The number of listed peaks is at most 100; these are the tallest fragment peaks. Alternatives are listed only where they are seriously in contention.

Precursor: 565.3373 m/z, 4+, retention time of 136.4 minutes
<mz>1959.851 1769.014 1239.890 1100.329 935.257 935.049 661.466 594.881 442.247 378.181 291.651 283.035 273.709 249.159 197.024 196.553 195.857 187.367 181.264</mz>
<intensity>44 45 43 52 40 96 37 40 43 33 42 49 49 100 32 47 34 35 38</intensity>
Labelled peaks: 249.159 a2 | 935.049 y16++
Shortlist:
#1 IYILDLLHPRPTPVELQIK (tentative)

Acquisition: Taxon: Sparus aurata. The sample: material: liver; trial: hypoxia; time: 48 h. For digestion, trypsin was used. The instrument in this experiment was Q Exactive.